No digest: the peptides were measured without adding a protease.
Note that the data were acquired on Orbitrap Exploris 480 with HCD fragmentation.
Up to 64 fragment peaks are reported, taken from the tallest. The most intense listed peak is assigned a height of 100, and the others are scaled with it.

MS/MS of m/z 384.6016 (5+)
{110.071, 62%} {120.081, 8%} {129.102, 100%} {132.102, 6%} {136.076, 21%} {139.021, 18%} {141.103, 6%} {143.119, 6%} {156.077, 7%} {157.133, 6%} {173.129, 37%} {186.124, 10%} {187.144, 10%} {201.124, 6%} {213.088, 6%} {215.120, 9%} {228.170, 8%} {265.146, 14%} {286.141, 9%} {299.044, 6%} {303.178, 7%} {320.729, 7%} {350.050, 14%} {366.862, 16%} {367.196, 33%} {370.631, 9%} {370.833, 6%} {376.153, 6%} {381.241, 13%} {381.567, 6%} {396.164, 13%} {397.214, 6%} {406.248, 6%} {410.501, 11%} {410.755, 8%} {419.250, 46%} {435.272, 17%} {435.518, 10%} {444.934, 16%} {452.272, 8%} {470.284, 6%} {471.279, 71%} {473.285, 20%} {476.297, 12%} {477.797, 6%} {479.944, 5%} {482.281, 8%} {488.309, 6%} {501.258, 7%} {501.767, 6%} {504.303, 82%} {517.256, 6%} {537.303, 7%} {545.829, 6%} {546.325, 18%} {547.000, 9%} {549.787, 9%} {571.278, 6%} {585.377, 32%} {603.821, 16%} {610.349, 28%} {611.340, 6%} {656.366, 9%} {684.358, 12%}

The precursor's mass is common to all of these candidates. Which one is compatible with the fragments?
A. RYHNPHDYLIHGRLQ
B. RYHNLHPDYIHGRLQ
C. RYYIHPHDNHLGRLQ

B.

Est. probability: 99%
Identified fragments:
110.071	imm H
136.076	imm Y
286.141	b4²⁺
366.862	y9³⁺
473.285	y4
501.258	y8²⁺
517.256	b8²⁺
549.787	y9²⁺
571.278	b4
610.349	y5
656.366	a5
684.358	b5